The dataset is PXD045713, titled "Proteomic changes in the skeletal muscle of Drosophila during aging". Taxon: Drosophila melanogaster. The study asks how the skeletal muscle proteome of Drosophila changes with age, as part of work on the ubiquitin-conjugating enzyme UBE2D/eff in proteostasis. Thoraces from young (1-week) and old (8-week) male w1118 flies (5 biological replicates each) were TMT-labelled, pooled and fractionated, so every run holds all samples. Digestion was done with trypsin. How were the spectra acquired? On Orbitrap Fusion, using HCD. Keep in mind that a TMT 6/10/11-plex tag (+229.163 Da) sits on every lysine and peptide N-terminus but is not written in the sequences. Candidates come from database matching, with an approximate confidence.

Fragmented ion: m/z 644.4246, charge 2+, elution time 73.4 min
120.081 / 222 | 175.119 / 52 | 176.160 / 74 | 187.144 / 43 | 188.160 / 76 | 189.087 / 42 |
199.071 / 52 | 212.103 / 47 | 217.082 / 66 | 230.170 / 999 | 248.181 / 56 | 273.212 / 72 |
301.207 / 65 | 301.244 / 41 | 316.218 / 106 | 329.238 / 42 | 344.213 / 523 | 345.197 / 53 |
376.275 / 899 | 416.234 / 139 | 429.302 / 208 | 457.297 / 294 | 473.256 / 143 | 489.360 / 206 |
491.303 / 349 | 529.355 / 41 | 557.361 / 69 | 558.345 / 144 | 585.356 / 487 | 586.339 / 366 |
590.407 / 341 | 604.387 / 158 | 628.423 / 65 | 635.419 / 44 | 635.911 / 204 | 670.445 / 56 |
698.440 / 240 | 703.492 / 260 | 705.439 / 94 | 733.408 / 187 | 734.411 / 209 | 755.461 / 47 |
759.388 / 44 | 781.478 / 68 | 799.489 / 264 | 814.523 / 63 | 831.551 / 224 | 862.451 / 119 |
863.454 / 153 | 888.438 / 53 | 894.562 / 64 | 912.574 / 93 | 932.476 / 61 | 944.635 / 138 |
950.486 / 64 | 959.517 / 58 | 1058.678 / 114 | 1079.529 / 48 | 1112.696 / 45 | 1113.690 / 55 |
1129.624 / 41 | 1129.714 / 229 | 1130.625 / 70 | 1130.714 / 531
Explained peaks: 230.17: cleaved tag; 316.22: a1; 344.21: b1; 376.28: y1; 429.30: a2; 457.30: b2; 489.36: y2; 557.36: a3; 585.36: b3; 590.41: y3; 635.42: prec-18^2+; 635.91: prec-17^2+; 670.45: a4; 698.44: b4; 703.49: y4; 781.48: b5-18; 799.49: b5; 814.52: y5-17; 831.55: y5; 894.56: b6-18; 912.57: b6; 944.64: y6
Peptide candidates:
1. NIQLTIK (prob. 0.99)
Mass error: +1.5 ppm | Matched intensity: 56% | Bonds covered: 6 of 6 | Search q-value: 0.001 | Taxon: Drosophila melanogaster | Precursor neutral mass: 1286.835 Da | Stretches of unproven order: none